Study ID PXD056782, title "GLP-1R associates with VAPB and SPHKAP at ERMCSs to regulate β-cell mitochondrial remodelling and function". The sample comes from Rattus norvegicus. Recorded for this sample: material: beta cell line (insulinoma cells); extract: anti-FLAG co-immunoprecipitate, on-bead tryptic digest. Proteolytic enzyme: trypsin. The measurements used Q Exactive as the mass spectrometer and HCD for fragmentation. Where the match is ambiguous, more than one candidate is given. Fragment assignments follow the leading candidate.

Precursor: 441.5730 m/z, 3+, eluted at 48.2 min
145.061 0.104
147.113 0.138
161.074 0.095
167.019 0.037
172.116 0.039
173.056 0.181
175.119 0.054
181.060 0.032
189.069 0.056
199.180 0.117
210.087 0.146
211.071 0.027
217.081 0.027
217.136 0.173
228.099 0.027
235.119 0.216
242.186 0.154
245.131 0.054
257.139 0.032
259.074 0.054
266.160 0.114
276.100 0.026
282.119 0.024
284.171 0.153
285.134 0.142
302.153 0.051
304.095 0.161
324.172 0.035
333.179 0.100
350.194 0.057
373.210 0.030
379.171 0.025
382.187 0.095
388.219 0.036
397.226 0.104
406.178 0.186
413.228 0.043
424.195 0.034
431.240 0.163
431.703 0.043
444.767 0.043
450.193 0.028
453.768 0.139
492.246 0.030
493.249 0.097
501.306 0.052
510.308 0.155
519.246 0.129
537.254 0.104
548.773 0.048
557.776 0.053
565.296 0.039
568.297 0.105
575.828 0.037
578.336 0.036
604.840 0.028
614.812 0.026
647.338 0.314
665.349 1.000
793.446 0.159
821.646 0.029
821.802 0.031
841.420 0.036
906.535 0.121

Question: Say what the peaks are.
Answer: y1 +K (147.113); y5 (578.336); y6 +S (665.349); y6^2+ (333.179); y7 +K (793.446); y7^2+ (397.226); y8 +L (906.535); y8^2+ (453.768); b2 +SG (145.061); y6-H2O (647.338); y6-H2O^2+ (324.172); y7-H2O^2+ (388.219); y8-H2O^2+ (444.767)

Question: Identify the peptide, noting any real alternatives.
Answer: SGGSQLKSFGQVK
Estimated probability: 95%
Other candidates: none found

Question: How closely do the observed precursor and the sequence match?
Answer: With a calculated m/z of 441.5736, the error comes to -1.4 ppm.

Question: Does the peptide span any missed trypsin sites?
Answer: Missed sites: 1, after K7.

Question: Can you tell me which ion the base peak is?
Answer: The peak at m/z 665.349 comes from y6, that is, the last 6 residues (SFGQVK), charge 1+.

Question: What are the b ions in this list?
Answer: b2.